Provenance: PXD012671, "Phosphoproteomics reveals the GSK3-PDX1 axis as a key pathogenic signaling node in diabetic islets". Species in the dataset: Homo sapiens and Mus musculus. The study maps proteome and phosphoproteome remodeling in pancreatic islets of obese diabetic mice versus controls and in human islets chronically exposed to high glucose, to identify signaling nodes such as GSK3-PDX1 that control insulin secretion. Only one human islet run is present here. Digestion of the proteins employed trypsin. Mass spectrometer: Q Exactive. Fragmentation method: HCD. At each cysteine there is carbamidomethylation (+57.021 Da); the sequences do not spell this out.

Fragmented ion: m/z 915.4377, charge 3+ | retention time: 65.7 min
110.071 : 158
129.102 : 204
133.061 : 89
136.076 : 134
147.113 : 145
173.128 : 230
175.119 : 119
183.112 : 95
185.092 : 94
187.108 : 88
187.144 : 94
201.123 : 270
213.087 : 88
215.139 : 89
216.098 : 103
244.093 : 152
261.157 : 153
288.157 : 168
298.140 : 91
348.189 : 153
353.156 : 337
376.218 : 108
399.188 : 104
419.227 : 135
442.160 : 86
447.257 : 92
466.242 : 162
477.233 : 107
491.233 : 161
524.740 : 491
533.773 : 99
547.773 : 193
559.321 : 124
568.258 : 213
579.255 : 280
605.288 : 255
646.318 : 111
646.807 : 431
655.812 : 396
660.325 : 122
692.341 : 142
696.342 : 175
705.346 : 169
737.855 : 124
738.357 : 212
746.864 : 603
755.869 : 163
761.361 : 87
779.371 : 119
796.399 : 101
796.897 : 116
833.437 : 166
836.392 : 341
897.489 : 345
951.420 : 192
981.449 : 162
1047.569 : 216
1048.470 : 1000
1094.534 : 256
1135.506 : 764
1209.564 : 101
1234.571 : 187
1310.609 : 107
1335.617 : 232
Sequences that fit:
1) TNHIGHTGYLN[Deamidated]TVTVSPDGSLCASGGK | 0.99
Modifications: deamidation on N11
Theoretical neutral mass: 2743.2872 Da
Precursor mass error: +1.5 ppm
Explained intensity: 81%
Backbone bonds with an ion: 22 of 26
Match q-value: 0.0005
Order not shown by the fragments: T1-N2, G5-H6, G8-Y9
Peak labels: y11 = 1048.470 | y12 = 1135.506 | b14-18(2+) = 746.864 | y11(2+) = 524.740 | b12-18(2+) = 646.807 | b12(2+) = 655.812 | y9 = 836.392 | b3 = 353.156 | y6 = 579.255 | internal TV = 201.123 | b10 = 1094.534 | b11(2+) = 605.288 | y14 = 1335.617 | internal TV-28 = 173.128 | y12(2+) = 568.258 | y1-18 = 129.102 | b10(2+) = 547.773 | y10 = 951.420 | y13 = 1234.571 | b13-18(2+) = 696.342 | b13(2+) = 705.346 | internal TVS = 288.157 | b14(2+) = 755.869 | b4 = 466.242 | b9 = 981.449 | b9(2+) = 491.233 | immonium H = 110.071 | y3 = 261.157 | y4 = 348.189 | y1 = 147.113 | y7 = 692.341 | y5 = 419.227 | immonium Y = 136.076 | b6 = 660.325 | y8 = 779.371 | b15-17(2+) = 796.897 | b12 = 1310.609 | internal VSPD = 399.188 | b2 = 216.098 | b11 = 1209.564 | b15-18(2+) = 796.399 | internal TV-18 = 183.112 | internal SP = 185.092 | internal PD = 213.087 | y2-17 = 187.108 | b7 = 761.361